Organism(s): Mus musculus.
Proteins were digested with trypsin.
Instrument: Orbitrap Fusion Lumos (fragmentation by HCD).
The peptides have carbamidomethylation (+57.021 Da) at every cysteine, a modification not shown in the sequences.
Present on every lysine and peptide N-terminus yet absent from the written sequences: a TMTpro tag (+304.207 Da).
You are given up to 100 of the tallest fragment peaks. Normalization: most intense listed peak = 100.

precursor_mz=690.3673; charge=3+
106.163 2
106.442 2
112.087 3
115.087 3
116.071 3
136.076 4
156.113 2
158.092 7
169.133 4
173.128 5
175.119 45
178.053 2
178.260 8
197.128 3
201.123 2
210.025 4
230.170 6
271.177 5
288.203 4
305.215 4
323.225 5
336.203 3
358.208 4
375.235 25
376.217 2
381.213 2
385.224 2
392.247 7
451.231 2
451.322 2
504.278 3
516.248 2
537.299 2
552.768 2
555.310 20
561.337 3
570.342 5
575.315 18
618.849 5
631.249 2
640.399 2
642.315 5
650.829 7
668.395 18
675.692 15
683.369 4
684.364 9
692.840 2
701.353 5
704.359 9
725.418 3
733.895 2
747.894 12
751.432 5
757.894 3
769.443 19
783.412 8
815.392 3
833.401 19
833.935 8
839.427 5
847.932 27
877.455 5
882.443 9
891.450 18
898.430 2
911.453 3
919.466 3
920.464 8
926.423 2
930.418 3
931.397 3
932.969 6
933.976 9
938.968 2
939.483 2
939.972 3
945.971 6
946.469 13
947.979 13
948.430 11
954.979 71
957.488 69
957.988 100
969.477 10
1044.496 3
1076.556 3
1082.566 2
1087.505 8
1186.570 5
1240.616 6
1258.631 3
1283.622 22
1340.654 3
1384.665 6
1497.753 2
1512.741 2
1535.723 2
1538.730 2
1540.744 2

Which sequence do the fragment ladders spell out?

Neutral precursor mass: 2068.080 Da, from m/z 690.3673 at charge 3+.

Here is the y series, read from the C-terminus and starting from water plus a proton (19.018):
y1 175.119: +156.101 = R
y2 288.203: +113.084 = L/I
y3 375.235: +87.032 = S
y4 504.278: +129.043 = E
y5 575.315: +71.037 = A
y6 704.359: +129.044 = E
y7 833.401: +129.042 = E
y8 948.430: +115.029 = D
Between the last y ion and the whole peptide (MH+): 1120.66 = a stretch that the mass alone does not identify

b series from the N-terminal end, starting value H+ (1.007):
b1 392.247: +391.240 = S with the terminal +304.21
b2 555.310: +163.063 = Y
b3 668.395: +113.085 = L/I
b4 769.443: +101.048 = T

From b 769.443, y 948.430 and the neutral mass: 352.22 = a stretch that the mass alone does not identify

So far the sequence reads SYLT<gap 352.22>DEEAESLR, with masses in place of the unread parts. L stands for leucine or isoleucine, which have the same mass.

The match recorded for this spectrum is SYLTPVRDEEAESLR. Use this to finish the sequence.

PVR weighs 352.222, for the gap of 352.22.
Calculated mass 2068.076 Da; observed 2068.080 Da.

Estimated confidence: near certain, 99%
Peak identities:
- 112.087: Imm-R-NH3
- 136.076: Imm-Y
- 158.092: y1-NH3
- 169.133: internal-PV-CO
- 173.128: internal-SL-CO
- 175.119: y1
- 197.128: internal-PV
- 201.123: internal-SL
- 271.177: y2-NH3
- 288.203: y2
- 305.215: intact tag
- 358.208: y3-NH3
- 375.235: y3
- 392.247: b1
- 504.278: y4
- 537.299: b2-H2O
- 552.768: y9 2+
- 555.310: b2
- 561.337: b7 2+
- 575.315: y5
- 618.849: b8 2+
- 640.399: a3
- 642.315: y11-NH3 2+
- 650.829: y11 2+
- 668.395: b3
- 683.369: b9 2+
- 684.364: p-H2O 3+
- 692.840: y12-NH3 2+
- 701.353: y12 2+
- 704.359: y6
- 747.894: b10 2+
- 751.432: b4-H2O
- 757.894: y13 2+
- 769.443: b4
- 783.412: b11 2+
- 815.392: y7-H2O
- 833.401: y7
- 839.427: y14 2+
- 847.932: b12 2+
- 882.443: b13-H2O 2+
- 891.450: b13 2+
- 930.418: y8-H2O
- 931.397: y8-NH3
- 939.483: b14-NH3 2+
- 948.430: y8
- 1087.505: y9-NH3
- 1186.570: y10-NH3
- 1283.622: y11-NH3
- 1384.665: y12-NH3
- 1497.753: y13-NH3